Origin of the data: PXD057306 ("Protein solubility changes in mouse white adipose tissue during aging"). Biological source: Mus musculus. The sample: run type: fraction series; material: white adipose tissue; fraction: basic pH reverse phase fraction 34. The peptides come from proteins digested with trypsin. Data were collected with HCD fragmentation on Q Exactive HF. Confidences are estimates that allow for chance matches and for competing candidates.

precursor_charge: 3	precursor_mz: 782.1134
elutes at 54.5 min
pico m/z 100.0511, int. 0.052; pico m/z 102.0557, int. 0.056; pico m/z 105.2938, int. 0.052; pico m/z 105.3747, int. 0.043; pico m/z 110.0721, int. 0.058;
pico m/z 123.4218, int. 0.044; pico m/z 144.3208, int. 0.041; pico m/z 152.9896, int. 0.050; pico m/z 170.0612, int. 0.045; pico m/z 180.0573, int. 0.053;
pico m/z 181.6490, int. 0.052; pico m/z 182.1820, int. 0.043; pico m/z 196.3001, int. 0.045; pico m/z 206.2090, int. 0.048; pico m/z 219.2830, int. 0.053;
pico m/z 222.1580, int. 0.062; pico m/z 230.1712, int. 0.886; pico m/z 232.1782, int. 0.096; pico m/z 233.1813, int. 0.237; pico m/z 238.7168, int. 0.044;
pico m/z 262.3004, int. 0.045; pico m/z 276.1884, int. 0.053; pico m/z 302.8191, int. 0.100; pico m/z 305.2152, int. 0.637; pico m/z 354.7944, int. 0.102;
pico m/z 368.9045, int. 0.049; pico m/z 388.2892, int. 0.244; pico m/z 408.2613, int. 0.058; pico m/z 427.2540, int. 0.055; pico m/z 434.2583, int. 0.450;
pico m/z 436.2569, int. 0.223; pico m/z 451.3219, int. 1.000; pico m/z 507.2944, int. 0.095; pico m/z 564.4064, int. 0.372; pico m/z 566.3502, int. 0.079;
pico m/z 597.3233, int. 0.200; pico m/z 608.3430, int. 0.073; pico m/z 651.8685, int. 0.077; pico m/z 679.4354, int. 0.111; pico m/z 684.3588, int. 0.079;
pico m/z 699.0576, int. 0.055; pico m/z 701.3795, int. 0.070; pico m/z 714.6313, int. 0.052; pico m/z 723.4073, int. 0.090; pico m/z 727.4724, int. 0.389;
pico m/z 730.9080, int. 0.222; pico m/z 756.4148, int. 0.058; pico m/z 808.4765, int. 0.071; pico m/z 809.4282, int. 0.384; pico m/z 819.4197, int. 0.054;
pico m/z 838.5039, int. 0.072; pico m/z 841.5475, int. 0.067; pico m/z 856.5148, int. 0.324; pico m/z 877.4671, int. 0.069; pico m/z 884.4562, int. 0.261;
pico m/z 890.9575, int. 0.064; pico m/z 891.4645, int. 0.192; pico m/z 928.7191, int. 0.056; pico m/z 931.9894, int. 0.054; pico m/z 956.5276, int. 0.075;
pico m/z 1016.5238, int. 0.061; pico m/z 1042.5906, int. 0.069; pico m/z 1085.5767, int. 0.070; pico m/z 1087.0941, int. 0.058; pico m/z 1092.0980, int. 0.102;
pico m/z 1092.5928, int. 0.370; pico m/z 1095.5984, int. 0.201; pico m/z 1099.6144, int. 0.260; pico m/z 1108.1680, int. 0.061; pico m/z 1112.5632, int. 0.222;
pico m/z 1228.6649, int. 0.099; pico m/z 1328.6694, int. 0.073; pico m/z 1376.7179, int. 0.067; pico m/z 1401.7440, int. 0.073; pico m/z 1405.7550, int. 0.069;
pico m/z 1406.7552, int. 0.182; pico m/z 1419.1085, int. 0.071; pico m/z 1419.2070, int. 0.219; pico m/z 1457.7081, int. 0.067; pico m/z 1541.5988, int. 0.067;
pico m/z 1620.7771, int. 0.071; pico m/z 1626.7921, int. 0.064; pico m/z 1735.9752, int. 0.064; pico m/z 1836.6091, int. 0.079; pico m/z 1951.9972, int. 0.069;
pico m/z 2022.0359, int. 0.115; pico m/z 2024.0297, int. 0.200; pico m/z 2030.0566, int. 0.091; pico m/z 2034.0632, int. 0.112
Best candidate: (+304.21)-EYSK(+304.21)EGWEYLK(+304.21)
ID confidence: 0.99
Lower-ranked matches: none close
Chemical formula: C91[13C]21H169N17[15N]6O30
Theoretical neutral mass: 2343.2932 Da
Error: +10.7 ppm
Intensity explained: 37%
Bond coverage: 10 of 10
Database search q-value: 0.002
From protein: MICOS complex subunit MIC13 (Micos13, Q8R404)
Protein positions: 105-115
Organism: Mus musculus
Measured neutral mass: 2343.318 Da
Stretches of unproven order: none
Annotated peaks: imm E 102.0557 | cleaved tag 305.2152 | b1 434.2583 | y1 451.3219 | y2 564.4064 | b2 597.3233 | b6++ 651.8685 | b3 684.3588 | y3 727.4724 | b8++ 809.4282 | y4-H2O 838.5039 | y4 856.5148 | b9++ 890.9575 | y5 1042.5906 | y6 1099.6144 | y7 1228.6649
Apparently also in the isolation window: (+304.21)-MATFEIDK(+304.21)/2 at m/z 781.95, with b2 507.2944 | y2 566.3502 | b3 608.3430 | y3 679.4354 | y4 808.4765 | b5 884.4562 | b7 1112.5632